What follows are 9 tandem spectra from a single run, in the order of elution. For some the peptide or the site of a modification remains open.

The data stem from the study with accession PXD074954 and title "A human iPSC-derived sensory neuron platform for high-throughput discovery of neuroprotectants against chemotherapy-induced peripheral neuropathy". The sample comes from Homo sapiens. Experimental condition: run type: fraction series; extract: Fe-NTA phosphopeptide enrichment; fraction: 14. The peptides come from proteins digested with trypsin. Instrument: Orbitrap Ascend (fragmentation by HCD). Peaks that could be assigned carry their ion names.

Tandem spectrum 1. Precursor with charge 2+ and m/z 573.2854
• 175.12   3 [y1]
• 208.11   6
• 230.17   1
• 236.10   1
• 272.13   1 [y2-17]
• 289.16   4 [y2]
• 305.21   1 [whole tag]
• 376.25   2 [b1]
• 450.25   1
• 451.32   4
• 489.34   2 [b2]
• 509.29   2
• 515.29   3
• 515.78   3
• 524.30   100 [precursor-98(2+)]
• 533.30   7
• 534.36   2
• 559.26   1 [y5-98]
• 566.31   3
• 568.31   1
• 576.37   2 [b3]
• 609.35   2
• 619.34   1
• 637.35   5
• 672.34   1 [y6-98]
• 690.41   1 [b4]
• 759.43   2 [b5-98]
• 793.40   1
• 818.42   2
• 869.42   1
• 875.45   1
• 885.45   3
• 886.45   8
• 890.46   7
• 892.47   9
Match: [TMTpro]-ALSNS[Phospho]NR [0.90]
Theoretical neutral mass: 1144.5562 Da | Error: +0.0 ppm | Matched intensity: 62% | Bond coverage: 6 of 6 | Species: Homo sapiens

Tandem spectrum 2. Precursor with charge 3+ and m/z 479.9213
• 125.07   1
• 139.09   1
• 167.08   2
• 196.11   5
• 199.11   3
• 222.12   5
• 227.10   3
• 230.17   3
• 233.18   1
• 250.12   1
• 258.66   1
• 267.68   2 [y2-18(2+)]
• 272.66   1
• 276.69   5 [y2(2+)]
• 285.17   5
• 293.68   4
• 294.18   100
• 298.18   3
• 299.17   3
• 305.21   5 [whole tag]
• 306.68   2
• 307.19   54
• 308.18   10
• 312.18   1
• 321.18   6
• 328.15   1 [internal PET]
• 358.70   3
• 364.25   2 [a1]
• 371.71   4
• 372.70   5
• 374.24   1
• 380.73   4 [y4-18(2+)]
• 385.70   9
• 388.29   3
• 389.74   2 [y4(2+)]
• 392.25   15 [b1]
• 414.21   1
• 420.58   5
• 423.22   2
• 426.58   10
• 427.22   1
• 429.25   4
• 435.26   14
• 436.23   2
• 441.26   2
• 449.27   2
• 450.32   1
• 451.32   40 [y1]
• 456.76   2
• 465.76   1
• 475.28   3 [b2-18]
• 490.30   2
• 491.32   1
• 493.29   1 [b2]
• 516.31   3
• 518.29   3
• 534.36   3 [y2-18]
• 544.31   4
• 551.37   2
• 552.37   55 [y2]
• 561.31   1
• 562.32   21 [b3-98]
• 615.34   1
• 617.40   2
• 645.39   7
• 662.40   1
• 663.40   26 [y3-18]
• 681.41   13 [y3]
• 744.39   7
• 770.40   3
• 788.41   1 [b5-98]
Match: [TMTpro]-STS[Phospho]PETK[TMTpro] [0.98]
Theoretical neutral mass: 1436.7409 Da | Error: +0.8 ppm | Matched intensity: 38% | Bond coverage: 6 of 6 | Species: Homo sapiens

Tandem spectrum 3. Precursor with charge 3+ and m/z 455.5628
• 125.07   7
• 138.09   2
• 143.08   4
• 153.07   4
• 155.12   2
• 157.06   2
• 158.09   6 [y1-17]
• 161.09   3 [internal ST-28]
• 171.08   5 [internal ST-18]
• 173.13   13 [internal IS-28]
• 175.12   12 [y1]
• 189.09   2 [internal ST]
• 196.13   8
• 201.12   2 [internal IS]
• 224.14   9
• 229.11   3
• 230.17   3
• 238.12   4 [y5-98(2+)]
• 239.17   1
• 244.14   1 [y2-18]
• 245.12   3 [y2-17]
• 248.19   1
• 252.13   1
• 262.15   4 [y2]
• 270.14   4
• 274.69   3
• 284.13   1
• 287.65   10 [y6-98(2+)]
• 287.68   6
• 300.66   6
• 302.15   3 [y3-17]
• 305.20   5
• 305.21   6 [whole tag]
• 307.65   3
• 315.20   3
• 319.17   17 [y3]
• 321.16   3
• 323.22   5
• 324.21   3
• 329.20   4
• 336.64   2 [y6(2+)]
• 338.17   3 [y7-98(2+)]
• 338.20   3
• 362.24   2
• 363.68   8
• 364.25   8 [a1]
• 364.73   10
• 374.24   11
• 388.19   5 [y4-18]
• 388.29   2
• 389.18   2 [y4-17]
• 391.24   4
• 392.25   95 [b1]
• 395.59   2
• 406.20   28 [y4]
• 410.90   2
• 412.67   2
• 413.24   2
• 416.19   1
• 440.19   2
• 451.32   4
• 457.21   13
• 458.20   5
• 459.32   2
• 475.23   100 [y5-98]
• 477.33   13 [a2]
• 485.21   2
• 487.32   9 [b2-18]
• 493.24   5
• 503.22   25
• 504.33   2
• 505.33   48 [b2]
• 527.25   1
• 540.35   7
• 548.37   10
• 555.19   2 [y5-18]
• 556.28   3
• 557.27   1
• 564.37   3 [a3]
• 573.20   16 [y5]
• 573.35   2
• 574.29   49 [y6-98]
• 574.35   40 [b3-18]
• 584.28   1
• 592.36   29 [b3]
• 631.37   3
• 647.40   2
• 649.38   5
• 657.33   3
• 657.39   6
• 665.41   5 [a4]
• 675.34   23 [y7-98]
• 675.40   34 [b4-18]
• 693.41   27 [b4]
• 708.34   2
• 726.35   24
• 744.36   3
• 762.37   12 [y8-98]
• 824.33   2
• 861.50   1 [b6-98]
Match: [TMTpro]-SISTVS[Phospho]SGSR [0.99]
Theoretical neutral mass: 1363.6669 Da | Error: -0.3 ppm | Matched intensity: 70% | Bond coverage: 9 of 9 | Species: Homo sapiens

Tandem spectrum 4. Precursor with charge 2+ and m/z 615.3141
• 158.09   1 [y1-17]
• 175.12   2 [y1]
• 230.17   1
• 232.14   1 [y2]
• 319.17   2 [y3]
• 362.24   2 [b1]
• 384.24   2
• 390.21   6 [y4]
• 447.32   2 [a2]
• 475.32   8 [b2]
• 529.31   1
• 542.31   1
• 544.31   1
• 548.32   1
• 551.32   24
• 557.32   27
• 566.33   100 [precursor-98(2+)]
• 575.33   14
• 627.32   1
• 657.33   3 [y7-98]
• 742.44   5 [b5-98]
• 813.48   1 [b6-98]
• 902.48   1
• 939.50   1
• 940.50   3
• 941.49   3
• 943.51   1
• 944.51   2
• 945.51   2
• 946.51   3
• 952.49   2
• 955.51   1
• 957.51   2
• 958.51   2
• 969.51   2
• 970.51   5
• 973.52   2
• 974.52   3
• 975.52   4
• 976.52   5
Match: [TMTpro]-GLPS[Phospho]TASGR [0.60]; [TMTpro]-GLPST[Phospho]ASGR [0.40]
The site of the modification is ambiguous.
Species: Homo sapiens

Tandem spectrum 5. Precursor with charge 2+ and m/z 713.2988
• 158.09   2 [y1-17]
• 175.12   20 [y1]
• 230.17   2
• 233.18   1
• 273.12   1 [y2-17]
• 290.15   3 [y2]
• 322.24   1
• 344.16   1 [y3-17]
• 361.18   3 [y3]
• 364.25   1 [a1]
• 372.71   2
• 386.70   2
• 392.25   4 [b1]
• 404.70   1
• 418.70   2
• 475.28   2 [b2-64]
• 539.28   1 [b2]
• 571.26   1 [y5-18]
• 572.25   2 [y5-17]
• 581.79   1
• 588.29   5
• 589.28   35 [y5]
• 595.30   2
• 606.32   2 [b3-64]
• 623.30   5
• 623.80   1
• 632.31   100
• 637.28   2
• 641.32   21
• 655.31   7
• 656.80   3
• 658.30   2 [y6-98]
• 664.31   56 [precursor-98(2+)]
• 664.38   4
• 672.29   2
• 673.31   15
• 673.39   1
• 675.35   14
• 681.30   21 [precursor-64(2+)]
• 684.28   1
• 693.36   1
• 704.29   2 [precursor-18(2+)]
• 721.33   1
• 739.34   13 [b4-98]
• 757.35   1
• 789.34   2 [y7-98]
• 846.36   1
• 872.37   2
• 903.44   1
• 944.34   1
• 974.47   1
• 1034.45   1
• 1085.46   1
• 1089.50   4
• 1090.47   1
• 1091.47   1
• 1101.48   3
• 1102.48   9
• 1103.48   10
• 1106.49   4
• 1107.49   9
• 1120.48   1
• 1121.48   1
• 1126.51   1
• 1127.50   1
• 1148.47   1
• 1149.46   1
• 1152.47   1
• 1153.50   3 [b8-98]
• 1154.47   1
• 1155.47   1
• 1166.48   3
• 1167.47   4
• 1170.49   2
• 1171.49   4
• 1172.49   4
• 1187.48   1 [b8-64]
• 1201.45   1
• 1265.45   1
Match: [TMTpro]-SM[Oxidation]MS[Phospho]PMADR [0.99]
Theoretical neutral mass: 1424.5824 Da | Error: +0.5 ppm | Matched intensity: 39% | Bond coverage: 6 of 8 | Species: Homo sapiens

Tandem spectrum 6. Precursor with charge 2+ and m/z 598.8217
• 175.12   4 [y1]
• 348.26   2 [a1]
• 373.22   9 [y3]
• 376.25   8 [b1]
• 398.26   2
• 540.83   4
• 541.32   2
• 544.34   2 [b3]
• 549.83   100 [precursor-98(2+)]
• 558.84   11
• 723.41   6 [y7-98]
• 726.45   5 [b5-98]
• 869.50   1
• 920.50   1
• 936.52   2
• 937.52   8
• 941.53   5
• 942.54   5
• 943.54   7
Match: [TMTpro]-APALS[Phospho]PTR [0.60]; another sequence or form [0.40]

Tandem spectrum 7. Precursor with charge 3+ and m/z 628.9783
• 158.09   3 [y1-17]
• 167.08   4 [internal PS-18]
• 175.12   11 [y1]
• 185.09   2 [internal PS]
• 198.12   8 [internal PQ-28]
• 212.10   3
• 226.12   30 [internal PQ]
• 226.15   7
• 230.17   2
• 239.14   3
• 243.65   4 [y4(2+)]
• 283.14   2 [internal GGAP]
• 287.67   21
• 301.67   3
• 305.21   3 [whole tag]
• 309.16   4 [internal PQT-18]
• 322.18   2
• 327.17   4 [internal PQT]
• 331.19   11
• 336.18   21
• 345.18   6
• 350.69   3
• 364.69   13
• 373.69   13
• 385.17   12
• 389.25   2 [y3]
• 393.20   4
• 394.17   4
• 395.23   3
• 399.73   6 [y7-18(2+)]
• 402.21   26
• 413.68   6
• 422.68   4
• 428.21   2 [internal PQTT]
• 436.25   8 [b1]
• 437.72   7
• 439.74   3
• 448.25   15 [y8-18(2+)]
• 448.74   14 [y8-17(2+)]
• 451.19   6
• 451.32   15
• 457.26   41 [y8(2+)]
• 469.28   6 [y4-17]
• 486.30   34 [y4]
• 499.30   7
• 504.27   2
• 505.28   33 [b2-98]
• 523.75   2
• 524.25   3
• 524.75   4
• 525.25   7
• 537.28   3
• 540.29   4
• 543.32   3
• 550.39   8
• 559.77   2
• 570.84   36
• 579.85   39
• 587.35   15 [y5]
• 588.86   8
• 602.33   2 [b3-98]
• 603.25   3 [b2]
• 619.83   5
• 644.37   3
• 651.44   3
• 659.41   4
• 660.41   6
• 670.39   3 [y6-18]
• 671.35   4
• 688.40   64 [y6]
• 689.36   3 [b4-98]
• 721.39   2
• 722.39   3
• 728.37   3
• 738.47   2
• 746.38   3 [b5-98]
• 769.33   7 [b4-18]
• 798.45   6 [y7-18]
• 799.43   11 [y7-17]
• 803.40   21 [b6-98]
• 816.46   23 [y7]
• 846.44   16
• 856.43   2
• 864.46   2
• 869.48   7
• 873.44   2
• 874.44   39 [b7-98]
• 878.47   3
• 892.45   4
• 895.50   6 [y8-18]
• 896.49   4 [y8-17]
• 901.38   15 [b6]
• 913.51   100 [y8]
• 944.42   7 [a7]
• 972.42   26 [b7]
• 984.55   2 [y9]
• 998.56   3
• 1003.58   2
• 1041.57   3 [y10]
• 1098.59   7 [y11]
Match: [TMTpro]-MS[Phospho]PSGGAPQTTPTLR [0.99]
Theoretical neutral mass: 1883.9137 Da | Error: -0.3 ppm | Matched intensity: 60% | Bond coverage: 12 of 14 | Species: Homo sapiens

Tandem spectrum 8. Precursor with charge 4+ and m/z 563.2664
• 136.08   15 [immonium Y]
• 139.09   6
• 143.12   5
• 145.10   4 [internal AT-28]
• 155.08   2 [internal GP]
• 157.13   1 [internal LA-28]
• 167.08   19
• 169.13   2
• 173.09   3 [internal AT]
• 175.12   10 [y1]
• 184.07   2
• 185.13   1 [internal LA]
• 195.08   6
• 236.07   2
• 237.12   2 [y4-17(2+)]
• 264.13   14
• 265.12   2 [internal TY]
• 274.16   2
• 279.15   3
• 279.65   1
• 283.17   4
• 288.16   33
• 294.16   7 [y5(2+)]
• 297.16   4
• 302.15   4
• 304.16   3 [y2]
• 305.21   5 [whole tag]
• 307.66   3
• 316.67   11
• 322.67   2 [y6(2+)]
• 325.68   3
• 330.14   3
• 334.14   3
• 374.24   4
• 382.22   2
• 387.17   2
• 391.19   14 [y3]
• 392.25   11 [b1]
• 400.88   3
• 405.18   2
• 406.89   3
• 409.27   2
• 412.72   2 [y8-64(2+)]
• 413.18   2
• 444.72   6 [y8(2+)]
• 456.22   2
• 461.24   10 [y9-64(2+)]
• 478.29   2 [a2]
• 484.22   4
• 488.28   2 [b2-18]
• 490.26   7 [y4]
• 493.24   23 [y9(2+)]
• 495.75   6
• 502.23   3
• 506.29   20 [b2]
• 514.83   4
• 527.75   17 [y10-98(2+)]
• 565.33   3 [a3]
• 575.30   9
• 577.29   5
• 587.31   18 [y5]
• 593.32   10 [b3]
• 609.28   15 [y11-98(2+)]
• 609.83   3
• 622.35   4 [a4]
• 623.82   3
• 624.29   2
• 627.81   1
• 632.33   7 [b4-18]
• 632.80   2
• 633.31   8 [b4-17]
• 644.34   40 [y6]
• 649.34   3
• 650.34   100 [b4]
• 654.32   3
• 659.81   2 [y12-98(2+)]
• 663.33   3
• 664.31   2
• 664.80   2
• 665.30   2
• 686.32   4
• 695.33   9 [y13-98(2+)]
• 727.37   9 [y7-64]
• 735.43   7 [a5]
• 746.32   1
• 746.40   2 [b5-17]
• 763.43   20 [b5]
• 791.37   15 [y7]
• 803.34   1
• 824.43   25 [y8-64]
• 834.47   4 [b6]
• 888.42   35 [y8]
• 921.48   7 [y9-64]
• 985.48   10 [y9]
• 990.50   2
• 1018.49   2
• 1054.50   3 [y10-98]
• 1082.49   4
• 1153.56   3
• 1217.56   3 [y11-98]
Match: [TMTpro]-SNSGLATYS[Phospho]PPM[Oxidation]GPVSER [0.99]
Theoretical neutral mass: 2249.0360 Da | Error: +0.2 ppm | Matched intensity: 70% | Bond coverage: 15 of 17 | Species: Homo sapiens

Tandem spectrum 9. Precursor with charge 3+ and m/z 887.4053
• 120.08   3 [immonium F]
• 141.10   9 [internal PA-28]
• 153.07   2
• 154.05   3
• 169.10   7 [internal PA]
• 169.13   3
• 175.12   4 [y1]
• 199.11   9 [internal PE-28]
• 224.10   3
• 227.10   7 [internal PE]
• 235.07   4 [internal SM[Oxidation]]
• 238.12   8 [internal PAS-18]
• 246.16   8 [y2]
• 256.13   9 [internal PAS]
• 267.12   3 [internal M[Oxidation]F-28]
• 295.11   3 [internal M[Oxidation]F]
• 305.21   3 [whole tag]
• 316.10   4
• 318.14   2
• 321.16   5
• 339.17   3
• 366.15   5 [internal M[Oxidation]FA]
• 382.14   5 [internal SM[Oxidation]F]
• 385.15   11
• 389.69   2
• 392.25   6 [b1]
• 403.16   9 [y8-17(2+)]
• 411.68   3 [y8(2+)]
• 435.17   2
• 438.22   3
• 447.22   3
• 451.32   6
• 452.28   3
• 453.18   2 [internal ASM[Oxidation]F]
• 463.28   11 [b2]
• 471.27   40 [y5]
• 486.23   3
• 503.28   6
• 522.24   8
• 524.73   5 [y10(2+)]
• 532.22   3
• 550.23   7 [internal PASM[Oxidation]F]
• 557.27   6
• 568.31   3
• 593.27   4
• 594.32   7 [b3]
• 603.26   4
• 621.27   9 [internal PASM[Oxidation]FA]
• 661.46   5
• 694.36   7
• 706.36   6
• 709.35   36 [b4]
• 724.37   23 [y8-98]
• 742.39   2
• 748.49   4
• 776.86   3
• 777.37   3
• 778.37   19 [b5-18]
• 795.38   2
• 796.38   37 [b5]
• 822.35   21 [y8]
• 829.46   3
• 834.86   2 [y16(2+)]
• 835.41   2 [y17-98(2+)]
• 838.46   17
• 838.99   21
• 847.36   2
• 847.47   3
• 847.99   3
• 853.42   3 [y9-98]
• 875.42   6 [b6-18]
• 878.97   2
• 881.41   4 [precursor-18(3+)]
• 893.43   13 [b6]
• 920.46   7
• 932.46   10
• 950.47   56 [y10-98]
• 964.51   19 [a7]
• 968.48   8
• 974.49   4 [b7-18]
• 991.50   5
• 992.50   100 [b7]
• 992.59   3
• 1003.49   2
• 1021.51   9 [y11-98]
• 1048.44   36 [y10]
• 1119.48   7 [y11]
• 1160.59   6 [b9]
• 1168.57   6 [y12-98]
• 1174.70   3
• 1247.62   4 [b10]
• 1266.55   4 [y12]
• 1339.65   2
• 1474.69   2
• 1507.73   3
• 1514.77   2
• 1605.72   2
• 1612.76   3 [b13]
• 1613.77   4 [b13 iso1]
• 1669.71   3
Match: [TMTpro]-SAMDSPVPASM[Oxidation]FAPEPSS[Phospho]PGAAR [0.90]; [TMTpro]-SAMDSPVPASM[Oxidation]FAPEPS[Phospho]SPGAAR [0.10]
The site of the modification is ambiguous.
Theoretical neutral mass: 2659.1984 Da | Error: -1.6 ppm | Matched intensity: 73% | Bond coverage: 16 of 22 | Species: Homo sapiens